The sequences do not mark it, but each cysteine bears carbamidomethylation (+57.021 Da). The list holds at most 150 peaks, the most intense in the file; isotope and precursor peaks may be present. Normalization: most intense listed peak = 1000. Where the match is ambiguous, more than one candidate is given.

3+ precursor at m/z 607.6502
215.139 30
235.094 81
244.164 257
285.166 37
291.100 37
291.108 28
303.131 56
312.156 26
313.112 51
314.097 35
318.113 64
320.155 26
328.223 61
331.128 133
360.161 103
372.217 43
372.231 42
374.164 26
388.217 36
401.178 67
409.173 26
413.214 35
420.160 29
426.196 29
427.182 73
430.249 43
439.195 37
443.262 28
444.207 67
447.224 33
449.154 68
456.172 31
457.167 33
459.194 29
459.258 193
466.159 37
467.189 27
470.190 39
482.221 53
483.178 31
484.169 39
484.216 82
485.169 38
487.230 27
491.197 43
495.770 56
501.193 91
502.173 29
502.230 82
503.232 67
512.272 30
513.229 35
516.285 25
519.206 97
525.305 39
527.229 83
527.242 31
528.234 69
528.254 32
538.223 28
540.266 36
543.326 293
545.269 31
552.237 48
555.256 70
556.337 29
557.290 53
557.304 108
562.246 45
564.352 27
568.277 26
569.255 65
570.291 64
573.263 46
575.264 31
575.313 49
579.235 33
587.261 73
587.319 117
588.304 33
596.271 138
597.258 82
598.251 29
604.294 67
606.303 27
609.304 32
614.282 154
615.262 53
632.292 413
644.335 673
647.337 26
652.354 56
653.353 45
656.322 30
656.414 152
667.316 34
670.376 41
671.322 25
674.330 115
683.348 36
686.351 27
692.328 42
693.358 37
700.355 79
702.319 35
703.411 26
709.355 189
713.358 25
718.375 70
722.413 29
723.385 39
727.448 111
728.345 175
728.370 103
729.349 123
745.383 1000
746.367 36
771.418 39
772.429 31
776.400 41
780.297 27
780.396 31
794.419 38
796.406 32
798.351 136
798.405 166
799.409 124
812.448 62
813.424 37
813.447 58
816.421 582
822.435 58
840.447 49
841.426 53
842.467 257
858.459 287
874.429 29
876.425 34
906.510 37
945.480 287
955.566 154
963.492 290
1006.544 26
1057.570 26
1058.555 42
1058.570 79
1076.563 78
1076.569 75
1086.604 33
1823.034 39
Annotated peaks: 244.164 -> y2, 372.231 -> y4, 459.258 -> y5, 587.319 -> y6, 644.335 -> y7, 816.421 -> y9, 963.492 -> y10, 1076.569 -> y11, 303.131 -> b3, 519.206 -> b5, 632.292 -> b6, 745.383 -> b7, 858.459 -> b8, 1076.563 -> b10, 570.291 -> y6-17, 728.370 -> y8-17, 798.405 -> y9-18, 945.480 -> y10-18, 1058.570 -> y11-18, 501.193 -> b5-18, 502.173 -> b5-17, 614.282 -> b6-18, 615.262 -> b6-17, 728.345 -> b7-17, 840.447 -> b8-18, 841.426 -> b8-17, 1058.555 -> b10-18, 604.294 -> a6, 215.139 -> int(TL), 328.223 -> int(TLL), 331.128 -> int(TND), 444.207 -> int(NDTL), 729.349 -> b7-17 isotope, 799.409 -> y9-18 isotope
First choice: STNDTLLLFATGQSGAPK
Match confidence: 0.99
Chemical formula: C79H129N21O28 | Mass error: -1.5 ppm | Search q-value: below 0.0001 | Observed mass: 1819.929 Da | Stretches of unproven order: S1-N3, D4-T5, G15-A16, P17-K18

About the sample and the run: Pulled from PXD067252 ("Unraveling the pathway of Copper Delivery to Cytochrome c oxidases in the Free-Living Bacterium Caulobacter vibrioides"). Organism(s): Caulobacter vibrioides NA1000. Conditions of this sample: strain: NA1000; material: whole cells. Proteolytic enzyme: trypsin. The instrument used was timsTOF Pro.